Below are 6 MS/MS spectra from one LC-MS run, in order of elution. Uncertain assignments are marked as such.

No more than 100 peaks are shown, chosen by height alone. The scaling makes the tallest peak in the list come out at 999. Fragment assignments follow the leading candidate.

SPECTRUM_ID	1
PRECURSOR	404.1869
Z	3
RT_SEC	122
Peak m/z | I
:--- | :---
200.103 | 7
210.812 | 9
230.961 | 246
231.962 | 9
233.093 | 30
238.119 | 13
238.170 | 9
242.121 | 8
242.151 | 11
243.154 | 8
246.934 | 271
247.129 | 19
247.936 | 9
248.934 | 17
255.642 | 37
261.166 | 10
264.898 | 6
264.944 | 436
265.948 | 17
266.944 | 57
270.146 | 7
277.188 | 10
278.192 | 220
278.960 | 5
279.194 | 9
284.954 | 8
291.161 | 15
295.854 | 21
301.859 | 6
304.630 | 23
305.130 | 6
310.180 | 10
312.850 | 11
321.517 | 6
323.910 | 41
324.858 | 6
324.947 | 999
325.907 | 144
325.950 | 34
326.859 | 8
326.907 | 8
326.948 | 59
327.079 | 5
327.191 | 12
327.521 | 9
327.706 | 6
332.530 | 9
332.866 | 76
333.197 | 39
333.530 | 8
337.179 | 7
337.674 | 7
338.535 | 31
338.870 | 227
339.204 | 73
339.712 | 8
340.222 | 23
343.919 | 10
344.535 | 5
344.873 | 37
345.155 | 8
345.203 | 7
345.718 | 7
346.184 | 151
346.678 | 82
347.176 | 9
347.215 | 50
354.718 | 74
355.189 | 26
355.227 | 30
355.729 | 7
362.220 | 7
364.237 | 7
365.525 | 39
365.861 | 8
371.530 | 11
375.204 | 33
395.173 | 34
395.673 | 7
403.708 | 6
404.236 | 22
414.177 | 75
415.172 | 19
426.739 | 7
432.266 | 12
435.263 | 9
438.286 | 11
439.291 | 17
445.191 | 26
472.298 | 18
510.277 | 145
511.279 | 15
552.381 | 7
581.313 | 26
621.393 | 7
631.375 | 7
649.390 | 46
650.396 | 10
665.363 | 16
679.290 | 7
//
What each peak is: none
Suggested sequence: unknown

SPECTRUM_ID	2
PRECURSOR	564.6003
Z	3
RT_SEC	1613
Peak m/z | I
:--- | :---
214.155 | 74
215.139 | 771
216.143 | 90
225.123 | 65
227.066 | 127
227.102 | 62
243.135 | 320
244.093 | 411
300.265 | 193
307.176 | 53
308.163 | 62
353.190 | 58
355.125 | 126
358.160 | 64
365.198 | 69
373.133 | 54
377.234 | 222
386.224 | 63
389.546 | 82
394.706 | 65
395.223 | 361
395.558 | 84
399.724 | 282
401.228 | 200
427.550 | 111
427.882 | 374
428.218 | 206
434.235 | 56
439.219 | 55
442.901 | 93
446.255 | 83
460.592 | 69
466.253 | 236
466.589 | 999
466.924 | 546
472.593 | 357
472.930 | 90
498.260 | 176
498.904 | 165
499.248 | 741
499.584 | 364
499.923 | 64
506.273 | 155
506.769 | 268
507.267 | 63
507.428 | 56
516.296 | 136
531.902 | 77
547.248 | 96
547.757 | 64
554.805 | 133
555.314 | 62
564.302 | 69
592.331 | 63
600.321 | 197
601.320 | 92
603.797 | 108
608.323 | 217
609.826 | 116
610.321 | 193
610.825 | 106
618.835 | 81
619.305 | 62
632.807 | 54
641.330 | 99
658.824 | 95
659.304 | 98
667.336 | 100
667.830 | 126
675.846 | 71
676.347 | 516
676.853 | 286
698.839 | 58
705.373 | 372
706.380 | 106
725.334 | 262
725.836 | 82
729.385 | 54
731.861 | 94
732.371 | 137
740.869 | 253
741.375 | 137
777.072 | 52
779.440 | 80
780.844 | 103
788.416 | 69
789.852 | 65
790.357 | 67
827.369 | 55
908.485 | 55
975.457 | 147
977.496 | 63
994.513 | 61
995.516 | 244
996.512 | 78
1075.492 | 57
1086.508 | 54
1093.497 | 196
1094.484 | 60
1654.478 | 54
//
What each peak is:
- 377.234: y3 +PEK[Label:2H(4)]
- 439.219: y7++
- 1093.497: y9 +SE
- 547.248: y9++
- 603.797: y10++ +L
- 667.830: y11++ +Q
- 725.334: y12++ +D
- 789.852: y13++ +E
- 243.135: b2 +LE
- 358.160: b3 +D
- 446.255: y4-H3PO4
- 779.440: y7-H3PO4
- 908.485: y8-H3PO4
- 995.516: y9-H3PO4
- 1075.492: y9-H2O
- 498.260: y9-H3PO4++
- 554.805: y10-H3PO4++
- 618.835: y11-H3PO4++
- 658.824: y11-H2O++
- 659.304: y11-NH3++
- 676.347: y12-H3PO4++
- 740.869: y13-H3PO4++
- 780.844: y13-H2O++
- 225.123: b2-H2O
- 215.139: a2
- 216.143: a2 13C
- 676.853: y12-H3PO4++ 13C
- 725.836: y12++ 13C
- 741.375: y13-H3PO4++ 13C
- 790.357: y13++ 13C
- 996.512: y9-H3PO4 13C
Suggested sequence: LEDQLSEGR[Label:13C(6)]NS[Phospho]PEK[Label:2H(4)]
Match confidence: firm, 98%

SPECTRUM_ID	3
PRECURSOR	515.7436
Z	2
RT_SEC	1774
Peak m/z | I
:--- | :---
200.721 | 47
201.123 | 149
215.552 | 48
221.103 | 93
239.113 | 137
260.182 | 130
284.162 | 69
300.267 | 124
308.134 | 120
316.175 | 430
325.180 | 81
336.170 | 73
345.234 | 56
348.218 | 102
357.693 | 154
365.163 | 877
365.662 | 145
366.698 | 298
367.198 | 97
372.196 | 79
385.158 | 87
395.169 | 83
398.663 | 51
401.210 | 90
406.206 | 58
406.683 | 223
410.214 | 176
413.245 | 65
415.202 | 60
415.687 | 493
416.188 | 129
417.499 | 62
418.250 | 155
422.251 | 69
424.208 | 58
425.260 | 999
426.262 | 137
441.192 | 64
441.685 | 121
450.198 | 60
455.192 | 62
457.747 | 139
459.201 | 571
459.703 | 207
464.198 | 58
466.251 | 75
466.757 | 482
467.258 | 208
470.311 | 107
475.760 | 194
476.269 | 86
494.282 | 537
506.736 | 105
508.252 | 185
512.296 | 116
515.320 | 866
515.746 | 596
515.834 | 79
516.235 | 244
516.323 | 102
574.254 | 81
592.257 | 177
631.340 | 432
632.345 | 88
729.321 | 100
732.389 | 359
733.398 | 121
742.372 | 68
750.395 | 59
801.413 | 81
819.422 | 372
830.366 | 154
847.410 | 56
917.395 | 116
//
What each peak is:
- 425.260: y3 +PFR[Label:13C(6)]
- 592.257: y4 +S[Phospho]
- 729.321: y5 +H
- 365.163: y5++
- 830.366: y6 +T
- 415.687: y6++
- 917.395: y7 +S
- 459.201: y7++
- 201.123: b2 +LS
- 494.282: y4-H3PO4
- 574.254: y4-H2O
- 631.340: y5-H3PO4
- 316.175: y5-H3PO4++
- 732.389: y6-H3PO4
- 366.698: y6-H3PO4++
- 406.683: y6-H2O++
- 819.422: y7-H3PO4
- 410.214: y7-H3PO4++
- 450.198: y7-H2O++
- 284.162: b3-H2O
- 508.252: b5-H3PO4
- 466.757: prec-H3PO4++
- 506.736: prec-H2O++
- 515.746: prec++
- 221.103: internal TH-H2O
- 239.113: internal TH
- 365.662: y5++ 13C
- 367.198: y6-H3PO4++ 13C
- 416.188: y6++ 13C
- 426.262: y3 13C
- 459.703: y7++ 13C
- 467.258: prec-H3PO4++ 13C
- 632.345: y5-H3PO4 13C
- 733.398: y6-H3PO4 13C
Suggested sequence: LSTHS[Phospho]PFR[Label:13C(6)]
Match confidence: firm, 99%

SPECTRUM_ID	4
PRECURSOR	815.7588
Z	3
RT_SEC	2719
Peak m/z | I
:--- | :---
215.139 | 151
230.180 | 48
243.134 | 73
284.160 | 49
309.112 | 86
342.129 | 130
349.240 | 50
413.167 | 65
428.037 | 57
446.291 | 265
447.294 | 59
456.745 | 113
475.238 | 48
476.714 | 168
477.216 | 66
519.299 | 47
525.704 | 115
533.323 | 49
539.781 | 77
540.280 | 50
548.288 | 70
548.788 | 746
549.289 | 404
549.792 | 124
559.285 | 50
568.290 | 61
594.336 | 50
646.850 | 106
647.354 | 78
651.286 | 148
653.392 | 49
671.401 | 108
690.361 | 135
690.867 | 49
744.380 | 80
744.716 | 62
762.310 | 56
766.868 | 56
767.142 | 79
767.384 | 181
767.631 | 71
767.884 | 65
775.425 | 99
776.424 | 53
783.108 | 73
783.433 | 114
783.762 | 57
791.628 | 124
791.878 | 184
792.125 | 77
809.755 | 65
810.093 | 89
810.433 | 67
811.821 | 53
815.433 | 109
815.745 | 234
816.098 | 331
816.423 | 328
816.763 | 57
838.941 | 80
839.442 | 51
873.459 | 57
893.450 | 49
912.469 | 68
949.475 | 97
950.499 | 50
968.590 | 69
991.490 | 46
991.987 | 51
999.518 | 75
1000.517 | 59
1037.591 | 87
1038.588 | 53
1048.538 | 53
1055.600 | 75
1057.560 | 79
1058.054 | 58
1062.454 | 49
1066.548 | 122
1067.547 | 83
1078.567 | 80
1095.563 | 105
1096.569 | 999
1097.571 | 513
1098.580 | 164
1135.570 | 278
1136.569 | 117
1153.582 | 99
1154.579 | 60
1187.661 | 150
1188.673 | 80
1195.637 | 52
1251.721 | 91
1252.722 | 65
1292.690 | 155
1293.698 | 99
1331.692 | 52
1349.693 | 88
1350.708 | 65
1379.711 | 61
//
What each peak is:
- 349.240: y3 +PTK[Label:2H(4)]
- 446.291: y4 +P
- 533.323: y5 +S
- 775.425: y7 +NQ
- 456.745: y8++ +H
- 999.518: y9 +S
- 1096.569: y10 +P
- 548.788: y10++
- 1195.637: y11 +V
- 1292.690: y12 +P
- 646.850: y12++
- 1379.711: y13 +S
- 690.361: y13++
- 744.380: y21+++
- 215.139: b2 +TL
- 1066.548: b10
- 1153.582: b11 +S
- 1349.693: b13 +PV
- 1078.567: y10-H2O
- 539.781: y10-H2O++
- 873.459: y17-H3PO4++
- 671.401: b7-H3PO4
- 949.475: b9-H2O
- 475.238: b9-H2O++
- 1048.538: b10-H2O
- 1055.600: b11-H3PO4
- 1135.570: b11-H2O
- 568.290: b11-H2O++
- 1251.721: b13-H3PO4
- 1331.692: b13-H2O
- 991.490: b19-H2O++
- 783.108: prec-H3PO4+++
- 809.755: prec-H2O+++
- 230.180: internal PK[Label:2H(4)]
- 284.160: internal VSP
- 651.286: internal PSHNQS
- 447.294: y4 13C
- 540.280: y10-H2O++ 13C
- 549.289: y10++ 13C
- 549.792: y10++ 13C2
- 647.354: y12++ 13C
- 690.867: y13++ 13C
- 744.716: y21+++ 13C
- 776.424: y7 13C
- 810.093: prec-H2O+++ 13C
- 810.433: prec-H2O+++ 13C2
- 991.987: b19-H2O++ 13C
- 1000.517: y9 13C
- 1067.547: b10 13C
- 1097.571: y10 13C
- 1098.580: y10 13C2
- 1136.569: b11-H2O 13C
- 1154.579: b11 13C
- 1252.722: b13-H3PO4 13C
- 1293.698: y12 13C
- 1350.708: b13 13C
Suggested sequence: TLTGPK[Label:2H(4)]S[Phospho]PTVSPVPSHNQSPPTK[Label:2H(4)]
Match confidence: firm, 98%

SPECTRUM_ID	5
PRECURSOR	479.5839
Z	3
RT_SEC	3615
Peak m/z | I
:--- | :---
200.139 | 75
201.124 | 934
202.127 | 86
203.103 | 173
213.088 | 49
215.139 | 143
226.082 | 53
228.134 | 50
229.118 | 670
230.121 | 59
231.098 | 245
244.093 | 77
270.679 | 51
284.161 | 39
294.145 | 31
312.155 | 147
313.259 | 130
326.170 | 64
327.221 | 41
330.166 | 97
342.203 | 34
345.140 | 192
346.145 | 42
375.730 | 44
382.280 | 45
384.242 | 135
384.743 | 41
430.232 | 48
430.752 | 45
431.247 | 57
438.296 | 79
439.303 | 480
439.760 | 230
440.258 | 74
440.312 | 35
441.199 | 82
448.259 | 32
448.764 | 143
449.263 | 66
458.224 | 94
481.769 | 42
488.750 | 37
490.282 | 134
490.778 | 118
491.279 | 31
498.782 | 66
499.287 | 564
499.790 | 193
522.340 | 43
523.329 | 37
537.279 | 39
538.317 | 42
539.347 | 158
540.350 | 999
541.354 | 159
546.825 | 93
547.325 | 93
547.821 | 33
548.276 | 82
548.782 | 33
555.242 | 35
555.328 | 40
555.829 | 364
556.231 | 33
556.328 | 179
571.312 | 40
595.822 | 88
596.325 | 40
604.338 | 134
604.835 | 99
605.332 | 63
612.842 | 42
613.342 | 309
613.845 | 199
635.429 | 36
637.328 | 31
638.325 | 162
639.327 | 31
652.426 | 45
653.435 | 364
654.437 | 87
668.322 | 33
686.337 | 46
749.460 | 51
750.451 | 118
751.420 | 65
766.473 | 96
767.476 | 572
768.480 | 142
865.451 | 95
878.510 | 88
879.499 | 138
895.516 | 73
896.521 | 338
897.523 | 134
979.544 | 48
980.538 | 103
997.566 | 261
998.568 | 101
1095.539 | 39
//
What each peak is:
- 313.259: y2 +K[Label:2H(4)]R[Label:13C(6)]
- 537.279: y4 +GS[Phospho]
- 638.325: y5 +T
- 751.420: y6 +L
- 865.451: y7 +N
- 1095.539: y9 +TE
- 548.276: y9++
- 229.118: b2 +LD
- 342.203: b3 +L
- 686.337: b6 +TEN
- 382.280: y3-H3PO4
- 439.303: y4-H3PO4
- 540.350: y5-H3PO4
- 270.679: y5-H3PO4++
- 653.435: y6-H3PO4
- 327.221: y6-H3PO4++
- 767.476: y7-H3PO4
- 384.242: y7-H3PO4++
- 896.521: y8-H3PO4
- 448.764: y8-H3PO4++
- 488.750: y8-H2O++
- 997.566: y9-H3PO4
- 499.287: y9-H3PO4++
- 555.829: y10-H3PO4++
- 595.822: y10-H2O++
- 613.342: y11-H3PO4++
- 668.322: b6-H2O
- 201.124: a2
- 200.139: internal NL-CO
- 203.103: internal TE-CO
- 213.088: internal TE-H2O
- 215.139: internal LT
- 226.082: internal EN-H2O
- 228.134: internal NL
- 231.098: internal TE
- 244.093: internal EN
- 312.155: internal DLT-H2O
- 330.166: internal DLT
- 345.140: internal TEN
- 458.224: internal LTEN
- 202.127: a2 13C
- 230.121: b2 13C
- 346.145: internal TEN 13C
- 384.743: y7-H3PO4++ 13C
- 449.263: y8-H3PO4++ 13C
- 499.790: y9-H3PO4++ 13C
- 541.354: y5-H3PO4 13C
- 548.782: y9++ 13C
- 556.328: y10-H3PO4++ 13C
- 596.325: y10-H2O++ 13C
- 613.845: y11-H3PO4++ 13C
- 639.327: y5 13C
- 654.437: y6-H3PO4 13C
- 768.480: y7-H3PO4 13C
- 897.523: y8-H3PO4 13C
- 998.568: y9-H3PO4 13C
Suggested sequence: LDLTENLTGS[Phospho]K[Label:2H(4)]R[Label:13C(6)]
Match confidence: firm, 99%

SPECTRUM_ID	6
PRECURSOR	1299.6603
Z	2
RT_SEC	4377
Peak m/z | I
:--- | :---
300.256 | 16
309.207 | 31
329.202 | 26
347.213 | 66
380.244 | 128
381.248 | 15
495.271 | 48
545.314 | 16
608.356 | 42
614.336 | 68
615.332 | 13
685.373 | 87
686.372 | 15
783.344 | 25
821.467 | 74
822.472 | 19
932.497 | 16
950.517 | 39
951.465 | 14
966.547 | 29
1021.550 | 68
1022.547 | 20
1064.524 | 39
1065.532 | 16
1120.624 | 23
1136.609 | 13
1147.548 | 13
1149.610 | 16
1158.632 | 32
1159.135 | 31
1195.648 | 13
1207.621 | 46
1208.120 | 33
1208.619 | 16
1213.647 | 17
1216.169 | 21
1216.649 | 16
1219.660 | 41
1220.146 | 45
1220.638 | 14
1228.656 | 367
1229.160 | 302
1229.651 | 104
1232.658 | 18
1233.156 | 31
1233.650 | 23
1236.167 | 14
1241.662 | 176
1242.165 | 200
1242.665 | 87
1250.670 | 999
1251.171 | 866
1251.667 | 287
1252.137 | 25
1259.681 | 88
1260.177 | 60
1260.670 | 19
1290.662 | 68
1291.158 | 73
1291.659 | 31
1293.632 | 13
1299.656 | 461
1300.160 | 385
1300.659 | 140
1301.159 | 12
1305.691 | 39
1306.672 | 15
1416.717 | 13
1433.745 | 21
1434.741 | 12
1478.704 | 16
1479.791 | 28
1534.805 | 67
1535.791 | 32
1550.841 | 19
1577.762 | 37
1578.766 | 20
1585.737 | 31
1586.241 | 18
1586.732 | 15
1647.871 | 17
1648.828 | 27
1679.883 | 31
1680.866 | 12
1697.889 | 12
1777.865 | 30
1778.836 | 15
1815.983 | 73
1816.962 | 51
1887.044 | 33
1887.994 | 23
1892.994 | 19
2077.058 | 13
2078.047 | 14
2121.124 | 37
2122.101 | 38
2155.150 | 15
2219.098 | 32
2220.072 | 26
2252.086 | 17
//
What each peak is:
- 309.207: y3 +SAK[Label:2H(4)]
- 380.244: y4 +A
- 495.271: y5 +D
- 608.356: y6 +L
- 821.467: y9 +GGV
- 950.517: y10 +E
- 1021.550: y11 +A
- 1120.624: y12 +V
- 1305.691: y14 +GQ
- 1433.745: y15 +Q
- 1534.805: y16 +T
- 1647.871: y17 +I
- 1815.983: y19 +PA
- 1887.044: y20 +A
- 2252.086: y23 +PTS[Phospho]
- 1207.621: y24++ +R[Label:13C(6)]
- 347.213: b3 +SPR[Label:13C(6)]
- 545.314: b5 +PT
- 783.344: b7 +S[Phospho]A
- 1064.524: b10 +PAI
- 1293.632: b12 +TQ
- 1478.704: b14 +GQ
- 1577.762: b15 +V
- 1648.828: b16 +A
- 1777.865: b17 +E
- 2219.098: b22
- 932.497: y10-H2O
- 1416.717: y15-NH3
- 1158.632: y24-H3PO4++
- 329.202: b3-H2O
- 614.336: b6-H3PO4
- 685.373: b7-H3PO4
- 966.547: b10-H3PO4
- 1147.548: b11-H2O
- 1195.648: b12-H3PO4
- 1479.791: b15-H3PO4
- 1550.841: b16-H3PO4
- 1679.883: b17-H3PO4
- 1892.994: b20-H3PO4
- 2121.124: b22-H3PO4
- 1250.670: prec-H3PO4++
- 1290.662: prec-H2O++
- 1299.656: prec++
- 381.248: y4 13C
- 686.372: b7-H3PO4 13C
- 822.472: y9 13C
- 1022.547: y11 13C
- 1065.532: b10 13C
- 1159.135: y24-H3PO4++ 13C
- 1208.120: y24++ 13C
- 1208.619: y24++ 13C2
- 1251.171: prec-H3PO4++ 13C
- 1251.667: prec-H3PO4++ 13C2
- 1291.158: prec-H2O++ 13C
- 1291.659: prec-H2O++ 13C2
- 1300.160: prec++ 13C
- 1300.659: prec++ 13C2
- 1301.159: prec++ 13C3
- 1434.741: y15 13C
- 1578.766: b15 13C
Suggested sequence: SPR[Label:13C(6)]PTS[Phospho]APAITQGQVAEGGVLDASAK[Label:2H(4)]
Match confidence: good, 95%

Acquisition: Taxon: Homo sapiens. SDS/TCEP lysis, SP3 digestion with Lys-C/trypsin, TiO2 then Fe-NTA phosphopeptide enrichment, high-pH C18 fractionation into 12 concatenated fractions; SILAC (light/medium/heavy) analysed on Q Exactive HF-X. Experimental condition: strain: Jurkat (CD22BBz CAR clone) co-incubated with NALM6; material: cells; time: 15 min co-incubation; extract: phosphopeptides (TiO2 and Fe-NTA enrichment); fraction: high pH fraction 5. The sample was digested using trypsin. Fragmentation was carried out by HCD, with Q Exactive HF-X as the instrument.